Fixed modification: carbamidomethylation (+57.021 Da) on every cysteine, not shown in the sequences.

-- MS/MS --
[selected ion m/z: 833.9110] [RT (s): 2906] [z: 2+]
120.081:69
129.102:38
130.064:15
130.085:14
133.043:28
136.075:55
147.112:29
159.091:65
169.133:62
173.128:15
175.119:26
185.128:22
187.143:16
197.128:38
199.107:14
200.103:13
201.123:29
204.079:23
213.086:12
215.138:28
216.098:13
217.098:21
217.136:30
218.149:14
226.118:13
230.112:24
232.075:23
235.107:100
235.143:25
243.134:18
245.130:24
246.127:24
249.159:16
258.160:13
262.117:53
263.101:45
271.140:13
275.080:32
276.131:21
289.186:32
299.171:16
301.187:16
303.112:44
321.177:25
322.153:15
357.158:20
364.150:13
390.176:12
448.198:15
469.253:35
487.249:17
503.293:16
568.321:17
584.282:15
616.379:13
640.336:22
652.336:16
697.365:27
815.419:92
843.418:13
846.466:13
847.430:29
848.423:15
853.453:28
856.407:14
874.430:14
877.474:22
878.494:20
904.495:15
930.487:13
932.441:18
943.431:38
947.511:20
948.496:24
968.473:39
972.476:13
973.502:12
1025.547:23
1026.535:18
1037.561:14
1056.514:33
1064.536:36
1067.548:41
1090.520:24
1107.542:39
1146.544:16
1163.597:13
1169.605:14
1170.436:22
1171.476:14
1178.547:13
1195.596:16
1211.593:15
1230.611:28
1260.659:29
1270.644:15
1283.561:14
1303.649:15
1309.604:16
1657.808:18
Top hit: DFTPVCTTELGR(cit)AAK
Reliability: 0.90
Calculated mass: 1665.8032 Da
Precursor error: +2.5 ppm
Matched intensity: 24%
Bond coverage: 10 of 14
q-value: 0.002
Residues the ladder does not order: D1-F2, P4-V5, T8-E9, G11-R12
Ions assigned:
- immonium F, 120.08
- y1-H2O, 129.10
- y1-NH3, 130.09
- immonium C(cam), 133.04
- y1, 147.11
- y2-NH3, 201.12
- y2, 218.15
- a2, 235.11
- b2, 263.10
- y3, 289.19
- internal-PVC, 357.16
- b3, 364.15
- y5, 503.29
- y6, 616.38
- y12 2+, 652.34
- y8, 846.47
- y9-NH3, 930.49
- y9, 947.51
- y10-NH3, 1090.52
- y10, 1107.54
- y12, 1303.65

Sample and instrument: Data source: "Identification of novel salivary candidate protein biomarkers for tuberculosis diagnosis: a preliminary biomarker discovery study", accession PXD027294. In terms of species, the sample is from Homo sapiens. Recorded for this sample: material: saliva. The peptides come from proteins digested with trypsin. Instrument: Q Exactive (fragmentation by HCD).